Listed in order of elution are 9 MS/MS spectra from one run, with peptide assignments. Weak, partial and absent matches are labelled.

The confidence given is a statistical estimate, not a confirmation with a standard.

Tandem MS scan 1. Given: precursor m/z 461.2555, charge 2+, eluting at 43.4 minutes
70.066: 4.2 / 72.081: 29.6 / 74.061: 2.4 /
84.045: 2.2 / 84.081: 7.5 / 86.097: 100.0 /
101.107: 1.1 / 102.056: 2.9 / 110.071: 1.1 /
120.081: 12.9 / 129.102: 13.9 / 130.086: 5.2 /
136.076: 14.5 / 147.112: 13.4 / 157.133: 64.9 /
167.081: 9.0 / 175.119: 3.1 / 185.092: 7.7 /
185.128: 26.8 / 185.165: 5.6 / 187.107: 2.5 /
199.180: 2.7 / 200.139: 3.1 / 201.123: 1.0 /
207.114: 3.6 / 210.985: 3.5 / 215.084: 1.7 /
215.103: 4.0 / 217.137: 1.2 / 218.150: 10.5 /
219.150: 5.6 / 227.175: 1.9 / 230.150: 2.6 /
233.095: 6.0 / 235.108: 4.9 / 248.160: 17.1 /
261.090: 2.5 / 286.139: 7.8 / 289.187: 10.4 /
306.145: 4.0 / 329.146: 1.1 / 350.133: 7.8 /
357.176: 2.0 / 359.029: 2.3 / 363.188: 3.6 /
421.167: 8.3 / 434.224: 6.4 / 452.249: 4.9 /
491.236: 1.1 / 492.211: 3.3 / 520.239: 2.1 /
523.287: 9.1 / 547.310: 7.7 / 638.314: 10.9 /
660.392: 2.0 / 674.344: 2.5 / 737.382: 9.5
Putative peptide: ALVDAYAAK (prob. 0.99)
Peaks accounted for:
72.081 imm(V)
84.081 imm(K-NH3)
86.097 imm(L/I)
101.107 imm(K)
129.102 y1-H2O
130.086 y1-NH3
136.076 imm(Y)
147.112 y1
157.133 a2
185.128 b2
187.107 int VD-CO
200.139 y2-H2O
201.123 y2-NH3
207.114 int AY-CO
215.103 int VD
218.150 y2
235.108 int AY
286.139 int VDA
289.187 y3
306.145 int AYA
350.133 int DAY
452.249 y4
523.287 y5
638.314 y6
737.382 y7

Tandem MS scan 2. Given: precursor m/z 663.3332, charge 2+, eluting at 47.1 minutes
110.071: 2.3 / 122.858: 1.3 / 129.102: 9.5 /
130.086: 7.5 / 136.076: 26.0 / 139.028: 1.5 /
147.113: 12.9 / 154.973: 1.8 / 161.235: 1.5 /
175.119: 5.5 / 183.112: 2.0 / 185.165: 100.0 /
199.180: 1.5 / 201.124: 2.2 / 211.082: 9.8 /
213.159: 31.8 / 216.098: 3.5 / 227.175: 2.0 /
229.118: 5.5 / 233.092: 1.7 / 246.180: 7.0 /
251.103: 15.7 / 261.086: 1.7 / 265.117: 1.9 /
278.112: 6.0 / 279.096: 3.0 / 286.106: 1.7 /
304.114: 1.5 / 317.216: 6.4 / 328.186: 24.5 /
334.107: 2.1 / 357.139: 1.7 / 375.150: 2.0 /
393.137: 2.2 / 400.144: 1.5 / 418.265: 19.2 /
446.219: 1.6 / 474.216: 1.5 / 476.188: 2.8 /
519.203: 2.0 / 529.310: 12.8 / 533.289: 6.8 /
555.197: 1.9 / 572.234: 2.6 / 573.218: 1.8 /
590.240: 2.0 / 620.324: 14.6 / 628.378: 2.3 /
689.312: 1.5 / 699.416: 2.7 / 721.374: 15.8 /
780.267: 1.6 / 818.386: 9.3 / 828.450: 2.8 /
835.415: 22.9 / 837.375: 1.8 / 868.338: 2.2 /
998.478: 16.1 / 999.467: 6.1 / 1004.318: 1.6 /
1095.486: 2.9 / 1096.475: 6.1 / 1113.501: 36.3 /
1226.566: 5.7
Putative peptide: VLDYNTSDTAVK (prob. 0.99)
Peaks accounted for:
129.102 y1-H2O
130.086 y1-NH3
136.076 imm(Y)
147.113 y1
185.165 a2
201.124 int LD-CO
213.159 b2
216.098 int NT
229.118 int LD
246.180 y2
251.103 int DY-CO
278.112 int YN
279.096 int DY
304.114 int TSD
317.216 y3
328.186 b3
375.150 int SDTA
393.137 int DYN
418.265 y4
533.289 y5
620.324 y6
689.312 b6-NH3
721.374 y7
818.386 y8-NH3
835.415 y8
998.478 y9
1095.486 y10-H2O
1096.475 y10-NH3
1113.501 y10

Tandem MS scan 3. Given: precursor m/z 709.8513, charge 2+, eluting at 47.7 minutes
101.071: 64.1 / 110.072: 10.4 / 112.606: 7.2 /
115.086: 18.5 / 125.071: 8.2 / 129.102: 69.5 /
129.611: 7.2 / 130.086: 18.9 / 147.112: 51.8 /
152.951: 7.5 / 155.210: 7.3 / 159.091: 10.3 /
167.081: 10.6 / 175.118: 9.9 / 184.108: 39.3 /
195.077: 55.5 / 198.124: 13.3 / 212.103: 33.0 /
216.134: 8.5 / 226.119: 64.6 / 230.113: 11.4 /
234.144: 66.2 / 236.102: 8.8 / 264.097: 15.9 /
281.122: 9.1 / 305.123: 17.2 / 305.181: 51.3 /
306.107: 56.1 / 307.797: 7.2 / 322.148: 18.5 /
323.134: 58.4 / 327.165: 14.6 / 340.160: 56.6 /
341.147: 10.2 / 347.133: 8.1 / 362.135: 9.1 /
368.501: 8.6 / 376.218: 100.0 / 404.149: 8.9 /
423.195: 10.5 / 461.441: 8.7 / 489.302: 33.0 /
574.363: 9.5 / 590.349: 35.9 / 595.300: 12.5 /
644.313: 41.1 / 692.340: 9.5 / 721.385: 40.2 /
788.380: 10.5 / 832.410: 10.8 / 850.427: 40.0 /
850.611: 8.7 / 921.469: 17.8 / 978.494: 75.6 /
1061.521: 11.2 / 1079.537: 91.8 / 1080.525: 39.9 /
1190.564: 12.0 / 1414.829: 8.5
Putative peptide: NPQTGAEMTIAASK (prob. 0.99)
Peaks accounted for:
101.071 imm(Q)
129.102 y1-H2O
130.086 y1-NH3
147.112 y1
184.108 a2
195.077 b2-NH3
198.124 int PQ-CO
212.103 b2
216.134 y2-H2O
226.119 int PQ
230.113 int QT
234.144 y2
305.181 y3
322.148 b3-H2O
323.134 b3-NH3
327.165 int PQT
340.160 b3
362.135 int EMT
376.218 y4
423.195 b4-H2O
489.302 y5
590.349 y6
595.300 y12-H2O++
644.313 y13-NH3++
721.385 y7
850.427 y8
921.469 y9
978.494 y10
1061.521 y11-H2O
1079.537 y11
1190.564 y12-NH3

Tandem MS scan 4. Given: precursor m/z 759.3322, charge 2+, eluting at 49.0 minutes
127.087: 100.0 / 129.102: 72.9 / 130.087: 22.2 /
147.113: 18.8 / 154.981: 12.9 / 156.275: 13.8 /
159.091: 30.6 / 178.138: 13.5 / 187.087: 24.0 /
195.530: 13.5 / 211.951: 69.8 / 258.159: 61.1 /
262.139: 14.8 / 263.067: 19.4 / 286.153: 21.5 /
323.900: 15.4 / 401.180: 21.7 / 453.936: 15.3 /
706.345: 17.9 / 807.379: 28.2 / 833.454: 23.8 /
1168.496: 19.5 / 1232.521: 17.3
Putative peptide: VWDM[Oxidation]YTNTSAADK (prob. 0.99)
Peaks accounted for:
129.102 y1-H2O
130.087 y1-NH3
147.113 y1
159.091 imm(W)
258.159 a2
262.139 y2
286.153 b2
401.180 b3
706.345 y7
807.379 y8
1232.521 y11

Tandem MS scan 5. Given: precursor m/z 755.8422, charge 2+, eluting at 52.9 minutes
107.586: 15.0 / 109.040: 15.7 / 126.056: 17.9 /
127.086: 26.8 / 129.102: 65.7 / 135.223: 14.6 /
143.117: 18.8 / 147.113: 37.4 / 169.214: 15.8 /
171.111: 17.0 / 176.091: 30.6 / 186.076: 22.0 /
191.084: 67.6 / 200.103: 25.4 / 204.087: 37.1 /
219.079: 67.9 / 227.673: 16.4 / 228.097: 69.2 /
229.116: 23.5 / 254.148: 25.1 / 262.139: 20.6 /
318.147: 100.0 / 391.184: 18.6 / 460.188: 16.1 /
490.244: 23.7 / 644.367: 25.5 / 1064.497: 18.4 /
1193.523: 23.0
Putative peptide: M[Oxidation]AVEETGMGVVEDK (prob. 0.99)
Peaks accounted for:
129.102 y1-H2O
143.117 int AV-CO
147.113 y1
171.111 int AV
191.084 a2
219.079 b2
229.116 int VE
254.148 b3-CH4SO
262.139 y2
318.147 b3
391.184 y3
490.244 y4
1064.497 y10
1193.523 y11

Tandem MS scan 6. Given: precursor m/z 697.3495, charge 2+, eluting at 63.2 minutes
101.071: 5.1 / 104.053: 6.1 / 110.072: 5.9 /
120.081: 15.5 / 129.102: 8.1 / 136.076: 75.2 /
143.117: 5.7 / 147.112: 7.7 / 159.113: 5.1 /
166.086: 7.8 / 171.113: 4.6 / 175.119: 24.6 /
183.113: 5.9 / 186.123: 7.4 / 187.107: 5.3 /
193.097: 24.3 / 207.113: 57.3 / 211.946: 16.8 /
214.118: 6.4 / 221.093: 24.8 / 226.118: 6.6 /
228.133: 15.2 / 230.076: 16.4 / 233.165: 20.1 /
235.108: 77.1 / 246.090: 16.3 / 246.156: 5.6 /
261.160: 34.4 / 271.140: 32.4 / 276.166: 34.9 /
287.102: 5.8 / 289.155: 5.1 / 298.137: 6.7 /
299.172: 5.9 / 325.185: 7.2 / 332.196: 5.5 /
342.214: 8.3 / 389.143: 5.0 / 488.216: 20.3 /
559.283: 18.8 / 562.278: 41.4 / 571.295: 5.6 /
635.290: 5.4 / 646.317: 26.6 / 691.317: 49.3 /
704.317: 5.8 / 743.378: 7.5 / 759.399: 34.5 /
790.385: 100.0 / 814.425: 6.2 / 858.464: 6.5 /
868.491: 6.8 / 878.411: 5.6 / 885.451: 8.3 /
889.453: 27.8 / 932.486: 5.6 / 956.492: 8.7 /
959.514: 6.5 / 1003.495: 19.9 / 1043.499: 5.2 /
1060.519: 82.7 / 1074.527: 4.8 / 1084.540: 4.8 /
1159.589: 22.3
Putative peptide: GYVDTVISPADTR (prob. 0.99)
Peaks accounted for:
136.076 imm(Y)
175.119 y1
193.097 a2
221.093 b2
276.166 y2
559.283 y5
646.317 y6
759.399 y7
858.464 y8
932.486 b9
959.514 y9
1003.495 b10
1074.527 y10

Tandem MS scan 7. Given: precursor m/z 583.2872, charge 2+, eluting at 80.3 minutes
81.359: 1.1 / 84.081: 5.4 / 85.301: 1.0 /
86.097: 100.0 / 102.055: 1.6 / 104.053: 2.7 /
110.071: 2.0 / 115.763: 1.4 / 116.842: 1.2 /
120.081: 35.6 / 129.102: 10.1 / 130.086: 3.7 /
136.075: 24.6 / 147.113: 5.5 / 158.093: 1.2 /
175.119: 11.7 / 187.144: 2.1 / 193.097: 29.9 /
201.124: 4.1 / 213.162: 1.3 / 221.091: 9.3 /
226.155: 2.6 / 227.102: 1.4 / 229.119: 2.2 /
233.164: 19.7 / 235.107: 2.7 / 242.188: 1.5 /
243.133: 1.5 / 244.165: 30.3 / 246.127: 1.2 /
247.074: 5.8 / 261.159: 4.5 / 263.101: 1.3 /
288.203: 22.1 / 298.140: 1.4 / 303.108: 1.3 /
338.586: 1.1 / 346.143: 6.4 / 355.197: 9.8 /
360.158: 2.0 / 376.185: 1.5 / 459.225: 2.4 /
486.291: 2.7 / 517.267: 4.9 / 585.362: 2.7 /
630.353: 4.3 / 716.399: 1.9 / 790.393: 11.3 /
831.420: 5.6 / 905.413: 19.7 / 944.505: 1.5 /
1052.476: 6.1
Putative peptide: IFDC[Carbamidomethyl]LNDIR (prob. 0.50) or IFDC[Carbamidomethyl]LNDLR (prob. 0.50)
Mass alone cannot separate the I and L versions.
Peaks accounted for, assuming the first:
86.097 imm(L/I)
120.081 imm(F)
158.093 y1-NH3
175.119 y1
201.124 int DI-CO
229.119 int DI
233.164 a2
235.107 int FD-CO
261.159 b2
263.101 int FD
288.203 y2
376.185 b3
517.267 y4
630.353 y5
790.393 y6
905.413 y7
1052.476 y8

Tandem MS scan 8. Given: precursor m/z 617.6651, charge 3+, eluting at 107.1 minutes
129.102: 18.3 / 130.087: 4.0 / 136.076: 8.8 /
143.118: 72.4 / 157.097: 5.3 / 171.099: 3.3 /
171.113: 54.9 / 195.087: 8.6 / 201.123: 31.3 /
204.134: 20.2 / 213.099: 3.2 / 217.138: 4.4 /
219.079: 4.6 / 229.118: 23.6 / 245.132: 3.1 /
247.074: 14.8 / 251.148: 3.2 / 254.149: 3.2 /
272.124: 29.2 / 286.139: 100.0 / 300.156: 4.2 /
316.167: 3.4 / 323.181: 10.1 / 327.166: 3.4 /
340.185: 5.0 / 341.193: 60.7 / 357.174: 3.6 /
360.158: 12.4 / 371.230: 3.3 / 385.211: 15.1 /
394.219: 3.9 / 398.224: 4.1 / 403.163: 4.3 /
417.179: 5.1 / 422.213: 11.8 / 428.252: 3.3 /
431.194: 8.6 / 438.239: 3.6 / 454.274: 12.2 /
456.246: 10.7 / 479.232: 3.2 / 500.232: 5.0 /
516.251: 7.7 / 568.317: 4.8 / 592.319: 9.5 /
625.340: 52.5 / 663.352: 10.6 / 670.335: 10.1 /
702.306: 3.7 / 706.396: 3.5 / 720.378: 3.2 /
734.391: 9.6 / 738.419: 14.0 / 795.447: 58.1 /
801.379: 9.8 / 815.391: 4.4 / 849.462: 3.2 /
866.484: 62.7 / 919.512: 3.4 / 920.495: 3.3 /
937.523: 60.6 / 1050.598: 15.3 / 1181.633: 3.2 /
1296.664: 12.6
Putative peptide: VADLGVDMLAAGIGNIHGK (prob. 0.99)
Peaks accounted for:
129.102 y1-H2O
130.087 y1-NH3
143.118 a2
157.097 int GV
171.099 y3++
171.113 b2
195.087 int HG
201.123 int DL-CO
204.134 y2
217.138 int ML-CO
219.079 int DM-CO
229.118 int DL
245.132 int ML
247.074 int DM
251.148 int IH
272.124 int GVD
286.139 b3
300.156 int ADL
316.167 int MLA
323.181 y3-H2O
341.193 y3
357.174 int ADLG
360.158 int DML
398.224 y8++
403.163 int GVDM
422.213 int GNIH
428.252 a5
431.194 int DMLA
438.239 b5-H2O
454.274 y4
456.246 b5
568.317 y5
625.340 y6
670.335 b7
738.419 y7
795.447 y8
801.379 b8
849.462 y9-NH3
866.484 y9
920.495 y10-NH3
937.523 y10
1050.598 y11
1181.633 y12
1296.664 y13

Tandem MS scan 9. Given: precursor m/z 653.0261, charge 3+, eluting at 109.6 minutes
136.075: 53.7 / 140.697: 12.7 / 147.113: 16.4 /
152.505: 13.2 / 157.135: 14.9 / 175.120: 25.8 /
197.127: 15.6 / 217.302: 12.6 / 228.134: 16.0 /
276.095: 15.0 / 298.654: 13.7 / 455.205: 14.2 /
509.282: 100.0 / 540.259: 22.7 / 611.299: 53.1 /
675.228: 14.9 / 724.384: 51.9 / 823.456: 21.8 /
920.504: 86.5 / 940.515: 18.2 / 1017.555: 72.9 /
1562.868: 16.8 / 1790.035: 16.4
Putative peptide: TGGLGDVLGGLPPVLAGNGHR (prob. 0.90)
Peaks accounted for:
175.120 y1
197.127 int PV
228.134 int GGL
509.282 y10++
540.259 y5
611.299 y6
724.384 y7
823.456 y8
920.504 y9
940.515 b11
1017.555 y10

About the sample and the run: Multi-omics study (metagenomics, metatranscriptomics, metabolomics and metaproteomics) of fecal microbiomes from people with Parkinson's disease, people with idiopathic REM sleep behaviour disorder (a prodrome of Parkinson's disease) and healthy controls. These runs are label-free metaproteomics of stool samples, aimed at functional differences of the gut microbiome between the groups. Experimental condition: organism: human gut metagenome; material: feces. Peptides were produced with trypsin as the protease. Run on Q Exactive HF.